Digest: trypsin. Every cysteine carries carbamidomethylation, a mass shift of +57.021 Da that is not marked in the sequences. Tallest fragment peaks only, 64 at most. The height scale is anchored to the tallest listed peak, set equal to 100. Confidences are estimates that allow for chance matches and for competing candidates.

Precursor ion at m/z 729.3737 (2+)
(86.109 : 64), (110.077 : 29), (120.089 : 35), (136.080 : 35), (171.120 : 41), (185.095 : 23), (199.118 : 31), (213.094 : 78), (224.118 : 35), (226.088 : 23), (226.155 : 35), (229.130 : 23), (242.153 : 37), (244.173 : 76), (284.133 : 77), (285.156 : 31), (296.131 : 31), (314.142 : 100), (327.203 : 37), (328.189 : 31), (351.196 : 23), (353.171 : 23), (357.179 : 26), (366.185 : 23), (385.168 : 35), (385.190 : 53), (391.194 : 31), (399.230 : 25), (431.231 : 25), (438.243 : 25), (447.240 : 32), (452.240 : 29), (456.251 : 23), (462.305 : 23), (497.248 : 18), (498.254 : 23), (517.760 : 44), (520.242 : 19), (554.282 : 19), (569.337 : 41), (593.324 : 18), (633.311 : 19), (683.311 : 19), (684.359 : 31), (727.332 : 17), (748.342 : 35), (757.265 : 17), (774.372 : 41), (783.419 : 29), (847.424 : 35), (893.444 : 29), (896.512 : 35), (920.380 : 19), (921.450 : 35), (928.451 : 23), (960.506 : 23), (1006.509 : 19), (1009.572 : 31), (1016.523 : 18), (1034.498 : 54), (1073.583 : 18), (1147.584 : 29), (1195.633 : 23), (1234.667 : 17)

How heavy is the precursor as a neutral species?
Subtract 1.00728 from the m/z and multiply the result by 2: 1456.733 Da.

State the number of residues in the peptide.
Its length is 13 residues.

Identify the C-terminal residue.
Lysine, symbol K.

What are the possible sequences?
TPDAILVDIEM(+15.99)PK - almost certain

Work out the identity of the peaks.
171.120 (a2), 226.155 (y2-H2O), 244.173 (y2), 296.131 (b3-H2O), 314.142 (b3), 327.203 (y3-CH4SO), 328.189 (int LVD), 357.179 (a4), 385.168 (b4), 391.194 (y3), 456.251 (y4-CH4SO), 498.254 (b5), 520.242 (y4), 593.324 (b6-H2O), 633.311 (y5), 684.359 (y6-CH4SO), 748.342 (y6), 783.419 (y7-CH4SO), 847.424 (y7), 896.512 (y8-CH4SO), 960.506 (y8), 1073.583 (y9)